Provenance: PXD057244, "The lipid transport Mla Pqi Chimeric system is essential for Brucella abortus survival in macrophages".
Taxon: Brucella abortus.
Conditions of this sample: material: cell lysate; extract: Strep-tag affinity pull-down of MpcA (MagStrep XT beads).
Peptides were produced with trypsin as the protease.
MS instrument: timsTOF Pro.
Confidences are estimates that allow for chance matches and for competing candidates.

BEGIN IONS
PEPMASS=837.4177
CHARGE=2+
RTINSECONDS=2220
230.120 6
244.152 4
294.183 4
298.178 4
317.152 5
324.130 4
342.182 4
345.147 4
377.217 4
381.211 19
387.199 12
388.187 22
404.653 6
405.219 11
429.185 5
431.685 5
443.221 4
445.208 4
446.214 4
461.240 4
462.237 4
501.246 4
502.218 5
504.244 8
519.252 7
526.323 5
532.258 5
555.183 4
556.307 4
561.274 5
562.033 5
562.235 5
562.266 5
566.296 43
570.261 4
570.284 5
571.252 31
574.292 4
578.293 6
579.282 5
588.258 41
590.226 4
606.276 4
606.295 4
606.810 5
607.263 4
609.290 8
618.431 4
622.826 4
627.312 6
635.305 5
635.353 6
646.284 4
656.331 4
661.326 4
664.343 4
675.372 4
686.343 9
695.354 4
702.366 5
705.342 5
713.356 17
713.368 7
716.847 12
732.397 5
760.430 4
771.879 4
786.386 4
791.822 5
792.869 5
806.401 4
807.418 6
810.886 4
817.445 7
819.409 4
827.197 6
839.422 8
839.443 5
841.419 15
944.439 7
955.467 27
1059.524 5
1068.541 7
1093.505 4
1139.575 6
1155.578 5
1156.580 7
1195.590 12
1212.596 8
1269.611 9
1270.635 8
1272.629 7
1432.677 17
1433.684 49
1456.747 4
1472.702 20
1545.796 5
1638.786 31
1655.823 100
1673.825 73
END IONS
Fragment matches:
mz,ion
294.183,y2
381.211,y3
566.296,y5
713.356,y6
841.419,y7
955.467,y8
1068.541,y9
1155.578,y10
578.293,y10++
1212.596,y11
606.810,y11++
1269.611,y12
635.305,y12++
1432.677,y13
716.847,y13++
1545.796,y14
405.219,b3
462.237,b4
519.252,b5
606.295,b6
695.354,y6-H2O
1195.590,y11-NH3
387.199,b3-H2O
388.187,b3-NH3
445.208,b4-NH3
501.246,b5-H2O
944.439,b9-NH3
377.217,a3
1673.825,prec
443.221,int. SINQ
1156.580,y10 isotope
Possible identities:
  QLYGGSINQFGQSFK (99%)
Modified residues: none
Error: -0.0 ppm
Matched intensity: 40%
Backbone bonds with an ion: 12 of 14
From protein: O-succinylhomoserine sulfhydrylase (BruAb1_0807, Q57DV9)
Protein positions: 110-124
Protein's organism: Brucella abortus
Order taken from the database: G11-Q12, F14-K15